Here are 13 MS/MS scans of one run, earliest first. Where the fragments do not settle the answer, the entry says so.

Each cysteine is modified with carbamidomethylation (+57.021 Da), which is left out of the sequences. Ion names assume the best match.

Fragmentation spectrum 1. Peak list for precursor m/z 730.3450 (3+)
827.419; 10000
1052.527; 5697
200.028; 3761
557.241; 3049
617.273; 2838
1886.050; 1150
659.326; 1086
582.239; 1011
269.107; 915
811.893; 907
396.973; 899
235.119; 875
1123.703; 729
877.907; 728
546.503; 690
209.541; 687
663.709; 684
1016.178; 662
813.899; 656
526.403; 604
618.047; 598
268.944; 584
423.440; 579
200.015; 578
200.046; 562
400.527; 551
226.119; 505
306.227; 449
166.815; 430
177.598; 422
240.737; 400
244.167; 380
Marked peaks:
y5+: 659.326
y7+: 827.419
y9+: 1052.527
y14++: 811.893
internal PQ: 226.119
internal PH: 235.119
internal HM: 269.107
Putative peptide: NSPHMSEPEKPQPAPHSYR
Probability correct: 60%

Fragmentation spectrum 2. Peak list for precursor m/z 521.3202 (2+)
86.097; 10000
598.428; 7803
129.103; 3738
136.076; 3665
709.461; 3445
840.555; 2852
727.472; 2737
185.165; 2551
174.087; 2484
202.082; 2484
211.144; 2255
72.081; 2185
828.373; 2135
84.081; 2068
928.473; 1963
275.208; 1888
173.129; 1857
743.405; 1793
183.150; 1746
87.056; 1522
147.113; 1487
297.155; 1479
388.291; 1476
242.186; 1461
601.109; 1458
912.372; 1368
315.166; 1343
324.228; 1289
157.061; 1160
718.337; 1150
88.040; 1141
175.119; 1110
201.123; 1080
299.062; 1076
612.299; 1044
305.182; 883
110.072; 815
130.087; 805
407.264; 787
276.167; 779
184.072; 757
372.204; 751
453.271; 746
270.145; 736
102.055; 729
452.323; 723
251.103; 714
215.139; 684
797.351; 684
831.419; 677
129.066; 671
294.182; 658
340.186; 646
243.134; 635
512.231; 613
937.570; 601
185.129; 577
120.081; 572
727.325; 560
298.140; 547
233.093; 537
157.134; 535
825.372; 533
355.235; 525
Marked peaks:
y1+: 147.113
y2+: 275.208
y3+: 388.291
y5+: 598.428
y6+: 727.472
y7+: 840.555
b2+: 202.082
b3+: 315.166
y1-H2O+: 129.103
y1-NH3+: 130.087
y6-H2O+: 709.461
y6-H2O++: 355.235
b2-H2O+: 184.072
b3-H2O+: 297.155
b3-NH3+: 298.140
a1+: 87.056
a2+: 174.087
internal SI-CO: 173.129
internal PI-CO: 183.150
internal SI: 201.123
internal PI: 211.144
internal IE-CO: 215.139
internal IK: 242.186
internal IE: 243.134
internal PII: 324.228
internal IEP: 340.186
internal PIIK: 452.323
internal IEPI: 453.271
immonium K-NH3: 84.081
immonium L/I: 86.097
immonium E: 102.055
Putative peptide: NSIEPIIKK
Probability correct: 99%

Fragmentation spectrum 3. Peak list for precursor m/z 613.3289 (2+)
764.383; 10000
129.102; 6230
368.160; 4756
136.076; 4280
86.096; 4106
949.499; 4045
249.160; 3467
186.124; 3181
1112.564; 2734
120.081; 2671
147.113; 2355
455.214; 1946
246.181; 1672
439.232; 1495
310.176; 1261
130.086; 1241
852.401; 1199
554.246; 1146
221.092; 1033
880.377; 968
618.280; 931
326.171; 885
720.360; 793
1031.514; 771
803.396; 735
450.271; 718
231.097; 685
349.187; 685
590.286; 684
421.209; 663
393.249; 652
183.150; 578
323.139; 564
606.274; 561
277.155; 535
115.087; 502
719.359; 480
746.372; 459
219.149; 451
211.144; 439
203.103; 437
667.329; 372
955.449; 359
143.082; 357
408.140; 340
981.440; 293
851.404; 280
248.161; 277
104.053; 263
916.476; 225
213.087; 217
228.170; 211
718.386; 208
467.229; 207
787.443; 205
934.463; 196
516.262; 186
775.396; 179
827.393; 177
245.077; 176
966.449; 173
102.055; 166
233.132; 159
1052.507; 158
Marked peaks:
y1+: 147.113
y2+: 310.176
y4+: 554.246
y5+: 667.329
y6+: 764.383
y8+: 949.499
y9+: 1112.564
b2+: 277.155
b7+: 787.443
b8+: 916.476
y1-H2O+: 129.102
y1-NH3+: 130.086
y3-H2O+: 421.209
y6-H2O+: 746.372
a2+: 249.160
internal PI-CO: 183.150
internal GK: 186.124
internal PI: 211.144
internal YG: 221.092
internal DE: 245.077
internal PID: 326.171
internal YGK: 349.187
internal DEY: 408.140
internal PIDE: 455.214
internal PIDEY: 618.280
immonium L/I: 86.096
immonium E: 102.055
immonium Y: 136.076
Putative peptide: IYGKPIDEYK
Probability correct: 99%

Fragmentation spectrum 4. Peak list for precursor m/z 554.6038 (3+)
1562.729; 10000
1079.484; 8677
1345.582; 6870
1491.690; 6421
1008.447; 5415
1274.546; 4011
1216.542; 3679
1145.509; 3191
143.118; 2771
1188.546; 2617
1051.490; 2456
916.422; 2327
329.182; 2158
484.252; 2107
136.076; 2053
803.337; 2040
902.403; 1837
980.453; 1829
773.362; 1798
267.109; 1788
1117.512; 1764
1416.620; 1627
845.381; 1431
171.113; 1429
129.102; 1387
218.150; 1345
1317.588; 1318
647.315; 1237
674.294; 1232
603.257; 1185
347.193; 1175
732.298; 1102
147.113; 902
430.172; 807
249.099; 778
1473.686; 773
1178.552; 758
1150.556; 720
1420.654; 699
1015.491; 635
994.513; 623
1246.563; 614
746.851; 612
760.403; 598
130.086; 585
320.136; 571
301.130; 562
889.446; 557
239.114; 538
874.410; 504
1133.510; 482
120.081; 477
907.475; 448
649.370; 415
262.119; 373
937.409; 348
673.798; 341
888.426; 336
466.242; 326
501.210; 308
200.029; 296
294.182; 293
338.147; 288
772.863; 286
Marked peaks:
y1+: 147.113
y2+: 218.150
y3+: 347.193
y4+: 484.252
y5+: 647.315
y6+: 760.403
y7+: 889.446
y9+: 1133.510
y11+: 1420.654
y12+: 1491.690
y13+: 1562.729
b2+: 171.113
b7+: 773.362
b8+: 902.403
b9+: 1015.491
b10+: 1178.552
y1-H2O+: 129.102
y1-NH3+: 130.086
y3-H2O+: 329.182
y4-H2O+: 466.242
y12-H2O+: 1473.686
y13-H2O++: 772.863
a2+: 143.118
a8+: 874.410
a10+: 1150.556
internal HEA-H2O: 320.136
internal HEA: 338.147
internal YHE: 430.172
internal YHEA: 501.210
immonium Y: 136.076
Putative peptide: VAAMREDELYHEAK
Probability correct: 99%

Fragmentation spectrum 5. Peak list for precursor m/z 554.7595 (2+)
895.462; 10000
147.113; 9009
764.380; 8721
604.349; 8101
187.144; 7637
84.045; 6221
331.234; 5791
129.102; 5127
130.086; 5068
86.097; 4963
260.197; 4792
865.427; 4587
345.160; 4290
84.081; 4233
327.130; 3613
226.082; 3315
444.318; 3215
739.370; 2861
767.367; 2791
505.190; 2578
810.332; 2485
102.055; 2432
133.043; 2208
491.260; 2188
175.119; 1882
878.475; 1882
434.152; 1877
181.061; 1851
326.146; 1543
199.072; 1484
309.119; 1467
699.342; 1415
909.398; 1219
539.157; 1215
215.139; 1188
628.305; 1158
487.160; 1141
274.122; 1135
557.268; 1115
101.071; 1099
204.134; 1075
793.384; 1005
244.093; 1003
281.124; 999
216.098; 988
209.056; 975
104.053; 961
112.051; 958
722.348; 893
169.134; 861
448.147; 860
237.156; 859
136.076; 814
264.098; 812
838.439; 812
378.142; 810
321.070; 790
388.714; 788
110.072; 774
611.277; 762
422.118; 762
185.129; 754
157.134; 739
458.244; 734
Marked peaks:
y1+: 147.113
y2+: 260.197
y3+: 331.234
y4+: 444.318
y5+: 604.349
y6+: 764.380
y7+: 865.427
b2+: 244.093
y1-H2O+: 129.102
y1-NH3+: 130.086
b2-H2O+: 226.082
b3-H2O+: 327.130
b4-H2O+: 487.160
a1+: 102.055
a2+: 216.098
internal LA-CO: 157.134
internal LA: 185.129
internal CL: 274.122
internal CC: 321.070
internal CLA: 345.160
internal TCC: 422.118
internal CCL: 434.152
internal CLAL: 458.244
internal CCLA: 505.190
immonium E-H2O: 84.045
immonium K-NH3: 84.081
immonium L/I: 86.097
immonium C(cam): 133.043
Putative peptide: ENTCCLALK
Probability correct: 99%
Apparently also in the isolation window: REAAEAAMDNISTQR, 3+, precursor 554.93. Ions: y1+ 175.119, y4+ 491.260, b5+ 557.268, b6+ 628.305, b7+ 699.342

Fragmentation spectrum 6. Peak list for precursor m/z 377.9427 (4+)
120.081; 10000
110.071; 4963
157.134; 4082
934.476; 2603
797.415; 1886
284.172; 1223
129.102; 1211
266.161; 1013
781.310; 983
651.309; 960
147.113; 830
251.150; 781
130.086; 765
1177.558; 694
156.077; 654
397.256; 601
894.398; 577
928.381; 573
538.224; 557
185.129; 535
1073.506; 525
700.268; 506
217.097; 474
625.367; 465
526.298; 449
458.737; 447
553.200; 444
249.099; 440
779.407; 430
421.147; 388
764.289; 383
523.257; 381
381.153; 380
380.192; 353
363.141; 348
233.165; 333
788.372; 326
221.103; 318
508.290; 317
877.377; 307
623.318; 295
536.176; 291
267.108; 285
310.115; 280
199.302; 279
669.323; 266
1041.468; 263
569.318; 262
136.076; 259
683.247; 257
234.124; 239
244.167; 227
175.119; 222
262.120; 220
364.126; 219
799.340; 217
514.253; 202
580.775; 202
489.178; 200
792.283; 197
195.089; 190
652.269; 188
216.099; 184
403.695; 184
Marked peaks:
y1+: 147.113
y2+: 284.172
y3+: 397.256
y4+: 526.298
y5+: 625.367
y7+: 797.415
y8+: 934.476
y10+: 1177.558
b2+: 185.129
y1-H2O+: 129.102
y1-NH3+: 130.086
y2-H2O+: 266.161
y4-H2O+: 508.290
y7-H2O+: 779.407
y8-H2O++: 458.737
y9-H2O++: 523.257
y10-NH3++: 580.775
a2+: 157.134
internal HG: 195.089
internal FN-CO: 234.124
internal EH-H2O: 249.099
internal LH: 251.150
internal FN: 262.120
internal EH: 267.108
internal HGD: 310.115
internal NEH-H2O: 363.141
internal ELH: 380.192
internal NEH: 381.153
immonium H: 110.071
immonium F: 120.081
Putative peptide: ALFNEHGDVELHK
Probability correct: 99%

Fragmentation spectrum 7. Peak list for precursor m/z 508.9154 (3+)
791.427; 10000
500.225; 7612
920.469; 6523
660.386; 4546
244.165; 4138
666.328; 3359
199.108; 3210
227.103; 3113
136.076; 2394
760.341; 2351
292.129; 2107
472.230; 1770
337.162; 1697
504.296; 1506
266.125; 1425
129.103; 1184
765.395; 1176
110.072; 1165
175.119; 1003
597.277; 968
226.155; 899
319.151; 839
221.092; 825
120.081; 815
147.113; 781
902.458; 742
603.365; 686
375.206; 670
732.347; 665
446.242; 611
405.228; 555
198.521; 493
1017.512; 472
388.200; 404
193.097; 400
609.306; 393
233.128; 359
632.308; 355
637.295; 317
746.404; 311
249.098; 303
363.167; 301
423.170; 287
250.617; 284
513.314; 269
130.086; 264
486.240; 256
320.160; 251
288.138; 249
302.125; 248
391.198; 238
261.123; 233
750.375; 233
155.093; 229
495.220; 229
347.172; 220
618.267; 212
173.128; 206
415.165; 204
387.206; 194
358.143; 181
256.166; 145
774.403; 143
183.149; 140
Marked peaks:
y1+: 147.113
y2+: 244.165
y3+: 375.206
y4+: 446.242
y5+: 609.306
y6+: 666.328
y7+: 765.395
b2+: 266.125
b3+: 337.162
b4+: 500.225
b4++: 250.617
b5+: 597.277
b6+: 760.341
y1-H2O+: 129.103
y1-NH3+: 130.086
y2-H2O+: 226.155
b2-NH3+: 249.098
b3-H2O+: 319.151
a4+: 472.230
a6+: 732.347
internal GYA: 292.129
internal YVG: 320.160
internal QAY: 363.167
internal VGYA: 391.198
internal GYAM: 423.170
internal AYPY: 495.220
immonium H: 110.072
immonium Y: 136.076
Putative peptide: HQAYPYVGYAMPK
Probability correct: 99%

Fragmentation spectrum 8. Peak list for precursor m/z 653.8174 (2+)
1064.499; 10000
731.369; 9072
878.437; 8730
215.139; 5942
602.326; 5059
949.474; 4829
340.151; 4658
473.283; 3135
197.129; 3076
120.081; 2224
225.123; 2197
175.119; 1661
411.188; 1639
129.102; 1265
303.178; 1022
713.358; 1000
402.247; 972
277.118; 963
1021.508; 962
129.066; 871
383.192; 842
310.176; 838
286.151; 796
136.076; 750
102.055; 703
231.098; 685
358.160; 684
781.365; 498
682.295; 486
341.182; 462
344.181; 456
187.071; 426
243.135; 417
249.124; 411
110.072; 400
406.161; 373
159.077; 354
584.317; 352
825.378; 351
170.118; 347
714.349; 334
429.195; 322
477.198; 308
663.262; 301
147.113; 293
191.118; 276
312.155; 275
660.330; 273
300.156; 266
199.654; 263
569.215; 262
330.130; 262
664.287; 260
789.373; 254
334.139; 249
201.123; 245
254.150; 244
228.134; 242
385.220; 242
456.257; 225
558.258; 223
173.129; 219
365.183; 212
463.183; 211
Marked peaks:
y1+: 175.119
y2+: 303.178
y3+: 402.247
y4+: 473.283
y5+: 602.326
y6+: 731.369
y7+: 878.437
y8+: 949.474
y9+: 1064.499
b2+: 243.135
b3+: 358.160
b4+: 429.195
y2-NH3+: 286.151
y3-NH3+: 385.220
y4-NH3+: 456.257
y5-H2O+: 584.317
y6-H2O+: 713.358
b2-H2O+: 225.123
b3-H2O+: 340.151
b4-H2O+: 411.188
b5-H2O+: 558.258
a1+: 102.055
a2+: 215.139
internal DA-CO: 159.077
internal DA: 187.071
internal VQ: 228.134
internal FE-CO: 249.124
internal FE: 277.118
internal IDA: 300.156
internal EEA: 330.130
internal DAF: 334.139
internal FEE: 406.161
internal DAFE: 463.183
internal AFEE: 477.198
immonium F: 120.081
Putative peptide: EIDAFEEAVQR
Probability correct: 99%

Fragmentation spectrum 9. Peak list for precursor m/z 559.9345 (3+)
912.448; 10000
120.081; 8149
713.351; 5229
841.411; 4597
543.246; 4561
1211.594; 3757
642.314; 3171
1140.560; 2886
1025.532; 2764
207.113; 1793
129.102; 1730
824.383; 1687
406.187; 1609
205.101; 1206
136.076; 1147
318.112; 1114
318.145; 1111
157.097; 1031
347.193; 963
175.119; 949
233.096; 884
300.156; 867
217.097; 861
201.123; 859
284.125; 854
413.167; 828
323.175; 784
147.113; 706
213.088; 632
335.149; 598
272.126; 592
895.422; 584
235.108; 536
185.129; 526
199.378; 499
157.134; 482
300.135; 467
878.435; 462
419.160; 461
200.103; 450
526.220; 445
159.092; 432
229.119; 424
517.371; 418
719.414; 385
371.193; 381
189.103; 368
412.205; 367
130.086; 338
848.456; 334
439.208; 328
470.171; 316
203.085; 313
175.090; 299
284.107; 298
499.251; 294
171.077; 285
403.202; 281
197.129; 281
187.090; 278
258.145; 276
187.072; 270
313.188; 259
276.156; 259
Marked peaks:
y1+: 175.119
y2+: 335.149
y3+: 406.187
y4+: 543.246
y4++: 272.126
y5+: 642.314
y6+: 713.351
y7+: 841.411
y8+: 912.448
y9+: 1025.532
y10+: 1140.560
y11+: 1211.594
b2+: 235.108
y4-NH3+: 526.220
y7-NH3+: 824.383
y8-NH3+: 895.422
b2-H2O+: 217.097
b3-H2O+: 318.145
a2+: 207.113
internal IA-CO: 157.134
internal MA-CO: 175.090
internal IA: 185.129
internal AD: 187.072
internal AQ: 200.103
internal DI-CO: 201.123
internal MA: 203.085
internal TM-CO: 205.101
internal DI: 229.119
internal TM: 233.096
internal ADI: 300.156
internal IAQ: 313.188
internal MAD: 318.112
internal ADIA: 371.193
internal TMAD: 419.160
immonium F: 120.081
Putative peptide: FSTMADIAQAVHACR
Probability correct: 99%

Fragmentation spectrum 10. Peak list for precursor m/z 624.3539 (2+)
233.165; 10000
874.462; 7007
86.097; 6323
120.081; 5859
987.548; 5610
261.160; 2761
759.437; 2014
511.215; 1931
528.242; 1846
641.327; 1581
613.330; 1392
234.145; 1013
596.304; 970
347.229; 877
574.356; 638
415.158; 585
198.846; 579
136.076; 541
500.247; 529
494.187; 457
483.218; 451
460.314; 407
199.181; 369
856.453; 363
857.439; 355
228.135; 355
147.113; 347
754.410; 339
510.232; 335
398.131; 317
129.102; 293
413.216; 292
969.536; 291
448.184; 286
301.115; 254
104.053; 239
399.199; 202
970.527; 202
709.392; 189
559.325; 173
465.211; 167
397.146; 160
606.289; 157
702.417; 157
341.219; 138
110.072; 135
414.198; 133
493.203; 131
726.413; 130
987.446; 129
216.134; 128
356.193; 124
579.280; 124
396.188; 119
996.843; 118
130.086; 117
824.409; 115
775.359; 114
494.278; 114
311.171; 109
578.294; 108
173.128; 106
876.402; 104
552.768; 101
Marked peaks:
y1+: 147.113
b2+: 261.160
b7+: 874.462
b8+: 987.548
b8++: 494.278
y1-H2O+: 129.102
y1-NH3+: 130.086
b7-H2O+: 856.453
b7-NH3+: 857.439
b8-H2O+: 969.536
b8-NH3+: 970.527
a2+: 233.165
internal LN: 228.135
internal ILN: 341.219
immonium L/I: 86.097
immonium F: 120.081
Putative peptide: FIQDEKILNK
Probability correct: 80%

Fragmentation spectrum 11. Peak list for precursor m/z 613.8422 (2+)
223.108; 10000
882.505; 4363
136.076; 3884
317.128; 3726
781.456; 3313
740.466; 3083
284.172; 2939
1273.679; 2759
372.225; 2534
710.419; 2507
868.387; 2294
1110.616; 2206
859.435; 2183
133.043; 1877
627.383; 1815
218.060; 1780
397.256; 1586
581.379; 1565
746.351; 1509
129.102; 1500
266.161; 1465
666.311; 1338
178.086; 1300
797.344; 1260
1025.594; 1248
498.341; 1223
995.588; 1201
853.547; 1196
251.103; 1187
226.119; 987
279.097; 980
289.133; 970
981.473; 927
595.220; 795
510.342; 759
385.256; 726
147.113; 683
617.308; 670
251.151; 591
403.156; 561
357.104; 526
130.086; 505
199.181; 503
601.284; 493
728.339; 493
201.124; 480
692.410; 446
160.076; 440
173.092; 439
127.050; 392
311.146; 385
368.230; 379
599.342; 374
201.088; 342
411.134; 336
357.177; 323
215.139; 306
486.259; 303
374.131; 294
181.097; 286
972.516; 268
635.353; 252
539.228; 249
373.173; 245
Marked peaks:
y3+: 385.256
y4+: 498.341
y5+: 627.383
y6+: 740.466
y7+: 853.547
y9+: 1025.594
b4+: 374.131
y3-NH3+: 368.230
b4-NH3+: 357.104
Putative peptide: SNGDIIELPIR
Probability correct: 90%
Apparently also in the isolation window: KSYTDAMAILENMPQK, 3+, precursor 613.97. Ions: y1+ 147.113, y3+ 372.225, y5+ 617.308, b6+ 666.311, y6+ 746.351, y7+ 859.435, b8+ 868.387, y8+ 972.516, b9+ 981.473

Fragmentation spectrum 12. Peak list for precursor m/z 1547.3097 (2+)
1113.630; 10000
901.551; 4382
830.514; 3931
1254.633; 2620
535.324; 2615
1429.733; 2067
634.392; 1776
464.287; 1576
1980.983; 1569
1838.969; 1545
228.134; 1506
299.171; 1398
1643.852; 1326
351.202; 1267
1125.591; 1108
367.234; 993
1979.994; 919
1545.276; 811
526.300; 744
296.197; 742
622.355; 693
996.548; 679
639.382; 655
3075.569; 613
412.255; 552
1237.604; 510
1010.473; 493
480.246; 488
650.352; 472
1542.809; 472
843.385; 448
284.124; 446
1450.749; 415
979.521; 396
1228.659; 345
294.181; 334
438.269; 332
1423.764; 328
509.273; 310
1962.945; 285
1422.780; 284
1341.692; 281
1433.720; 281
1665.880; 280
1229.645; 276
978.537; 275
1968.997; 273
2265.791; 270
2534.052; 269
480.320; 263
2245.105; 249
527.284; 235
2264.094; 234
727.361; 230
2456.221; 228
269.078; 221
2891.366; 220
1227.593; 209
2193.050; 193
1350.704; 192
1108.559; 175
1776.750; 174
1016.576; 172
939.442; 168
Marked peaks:
y2+: 294.181
y3+: 351.202
y4+: 464.287
y5+: 535.324
y6+: 634.392
y8+: 830.514
y9+: 901.551
y10+: 1016.576
y11+: 1113.630
y12+: 1228.659
y14+: 1429.733
y15+: 1542.809
y16+: 1643.852
y25++: 1341.692
b2+: 228.134
b3+: 299.171
b4+: 412.255
b5+: 526.300
b6+: 639.382
b9+: 996.548
b10+: 1125.591
b11+: 1254.633
b13+: 1450.749
b18+: 1980.983
b20+: 2193.050
b21+: 2264.094
b5-NH3+: 509.273
b6-NH3+: 622.355
b9-H2O+: 978.537
b9-NH3+: 979.521
b10-NH3+: 1108.559
b11-NH3+: 1237.604
internal PDA: 284.124
internal PVV: 296.197
internal APVV: 367.234
internal PDAPV: 480.246
internal PVVAL: 480.320
Putative peptide: NIALNLDKNEEPVTLSNDPDAPVVALGFK
Probability correct: 99%

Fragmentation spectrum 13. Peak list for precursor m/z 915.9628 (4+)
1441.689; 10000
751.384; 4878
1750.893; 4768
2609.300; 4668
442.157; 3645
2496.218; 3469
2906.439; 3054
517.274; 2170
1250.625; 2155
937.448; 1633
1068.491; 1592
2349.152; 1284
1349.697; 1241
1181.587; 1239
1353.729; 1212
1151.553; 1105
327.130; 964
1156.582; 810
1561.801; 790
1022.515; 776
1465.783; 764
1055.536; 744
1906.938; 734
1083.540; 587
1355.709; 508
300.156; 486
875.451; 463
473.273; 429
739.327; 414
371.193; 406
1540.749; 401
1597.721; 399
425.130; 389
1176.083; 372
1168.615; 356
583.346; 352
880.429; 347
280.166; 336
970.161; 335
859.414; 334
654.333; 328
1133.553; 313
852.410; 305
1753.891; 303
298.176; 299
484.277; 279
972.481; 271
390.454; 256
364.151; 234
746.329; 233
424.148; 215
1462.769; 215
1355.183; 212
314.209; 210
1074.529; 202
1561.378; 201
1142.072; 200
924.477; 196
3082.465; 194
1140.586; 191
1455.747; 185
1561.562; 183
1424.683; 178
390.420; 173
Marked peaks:
y5+: 517.274
y6+: 654.333
y7+: 751.384
y8+: 880.429
y9+: 937.448
y10+: 1068.491
y13+: 1441.689
y14+: 1540.749
y16+: 1750.893
y22+: 2349.152
y23+: 2496.218
y24+: 2609.300
b3+: 314.209
b8+: 852.410
internal PTV-H2O: 280.166
internal PTV: 298.176
internal PDN: 327.130
internal PDND: 442.157
internal LVPY: 473.273
Putative peptide: SLIPDNDPTVLFTTAGMHPLVPYLMGEPHPSGTR
Probability correct: 90%

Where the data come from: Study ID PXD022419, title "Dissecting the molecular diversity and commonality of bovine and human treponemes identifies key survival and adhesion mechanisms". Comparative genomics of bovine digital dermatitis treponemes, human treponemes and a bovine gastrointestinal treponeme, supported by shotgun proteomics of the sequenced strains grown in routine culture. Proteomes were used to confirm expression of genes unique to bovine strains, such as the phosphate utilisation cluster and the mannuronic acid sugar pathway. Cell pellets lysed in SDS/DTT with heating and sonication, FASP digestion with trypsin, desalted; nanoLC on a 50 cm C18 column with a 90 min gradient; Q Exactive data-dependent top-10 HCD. Conditions of this sample: organism: Treponema phagedenis; material: cell pellet. Digestion enzyme: trypsin. The peptides were measured on Q Exactive.